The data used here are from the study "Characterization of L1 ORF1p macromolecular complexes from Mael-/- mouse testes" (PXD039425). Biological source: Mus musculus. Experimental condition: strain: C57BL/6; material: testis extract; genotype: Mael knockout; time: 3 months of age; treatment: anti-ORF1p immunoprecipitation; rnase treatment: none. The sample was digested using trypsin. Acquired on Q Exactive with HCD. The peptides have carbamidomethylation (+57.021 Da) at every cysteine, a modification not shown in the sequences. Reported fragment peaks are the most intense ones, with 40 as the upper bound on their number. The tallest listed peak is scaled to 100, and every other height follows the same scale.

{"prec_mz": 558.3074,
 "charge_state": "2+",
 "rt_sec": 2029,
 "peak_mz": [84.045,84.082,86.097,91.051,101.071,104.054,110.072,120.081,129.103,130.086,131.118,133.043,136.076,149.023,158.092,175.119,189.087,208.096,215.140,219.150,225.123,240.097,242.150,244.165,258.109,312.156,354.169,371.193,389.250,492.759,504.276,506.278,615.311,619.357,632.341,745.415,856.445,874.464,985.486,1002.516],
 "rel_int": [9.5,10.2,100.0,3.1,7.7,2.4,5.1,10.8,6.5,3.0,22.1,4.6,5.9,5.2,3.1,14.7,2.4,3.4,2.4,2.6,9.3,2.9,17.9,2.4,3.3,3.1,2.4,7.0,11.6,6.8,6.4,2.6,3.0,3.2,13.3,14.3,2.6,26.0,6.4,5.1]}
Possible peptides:
- IQEIQDTIR 99%
Elemental formula: C47H82N14O17 | Intensity explained: 74% | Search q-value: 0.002 | Observed mass: 1114.600 Da | Specificity: one end was not made by the enzyme
Explained peaks: 84.045 [immonium E-H2O]; 86.097 [immonium L/I]; 101.071 [immonium Q]; 158.092 [y1-NH3]; 175.119 [y1]; 215.140 [internal TI]; 225.123 [b2-NH3]; 240.097 [internal QE-H2O]; 242.150 [b2]; 258.109 [internal QE]; 354.169 [b3-NH3]; 371.193 [b3]; 389.250 [y3]; 492.759 [y8-H2O(2+)]; 504.276 [y4]; 615.311 [y5-NH3]; 632.341 [y5]; 745.415 [y6]; 856.445 [y7-H2O]; 874.464 [y7]; 985.486 [y8-NH3]; 1002.516 [y8]